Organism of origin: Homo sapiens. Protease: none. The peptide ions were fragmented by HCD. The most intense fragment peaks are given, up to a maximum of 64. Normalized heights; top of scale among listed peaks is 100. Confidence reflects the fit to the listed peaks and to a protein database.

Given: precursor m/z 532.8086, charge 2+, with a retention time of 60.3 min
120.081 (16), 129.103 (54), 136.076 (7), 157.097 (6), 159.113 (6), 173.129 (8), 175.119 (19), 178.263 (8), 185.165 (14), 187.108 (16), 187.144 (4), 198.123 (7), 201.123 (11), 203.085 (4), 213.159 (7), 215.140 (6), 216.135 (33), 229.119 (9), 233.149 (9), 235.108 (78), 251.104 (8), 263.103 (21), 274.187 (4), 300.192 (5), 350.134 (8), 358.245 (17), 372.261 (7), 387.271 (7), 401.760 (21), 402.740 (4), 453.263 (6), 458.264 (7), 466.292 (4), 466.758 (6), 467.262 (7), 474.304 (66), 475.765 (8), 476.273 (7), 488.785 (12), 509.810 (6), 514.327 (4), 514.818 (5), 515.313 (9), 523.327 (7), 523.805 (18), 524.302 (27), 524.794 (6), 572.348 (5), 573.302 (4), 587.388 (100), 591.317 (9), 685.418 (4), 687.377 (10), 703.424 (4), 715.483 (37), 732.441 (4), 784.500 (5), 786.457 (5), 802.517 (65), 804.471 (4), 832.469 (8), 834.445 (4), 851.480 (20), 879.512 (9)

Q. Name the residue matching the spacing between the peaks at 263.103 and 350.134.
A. Observed 87.031, residue mass 87.032, matched to serine (S).

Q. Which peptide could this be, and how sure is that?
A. DFSKISIVR, almost certain

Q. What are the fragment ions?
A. immonium F 120.08, internal IS-28 173.13, y1 175.12, internal IV-28 185.17, internal SK-18 198.12, internal IS 201.12, internal IV 213.16, internal SK 216.14, a2 235.11, b2 263.10, y2 274.19, internal SIV 300.19, b3 350.13, y6^2+ 358.25, y3 387.27, y7^2+ 401.76, y8-18^2+ 466.29, y4 474.30, parent-18^2+ 523.81, b5-18 573.30, y5 587.39, b5 591.32, y6 715.48, y7-18 784.50, y7 802.52

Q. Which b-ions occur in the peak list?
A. b2, b3 and b5.

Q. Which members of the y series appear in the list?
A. y1, y2, y3, y4, y5, y6 and y7.

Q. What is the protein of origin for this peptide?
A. Transforming acidic coiled-coil-containing protein 1 (TACC1, O75410), residues 142 to 150.

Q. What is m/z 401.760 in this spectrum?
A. The signal at m/z 401.760 is annotated y7^2+: the last 7 residues (SKISIVR), charge 2+.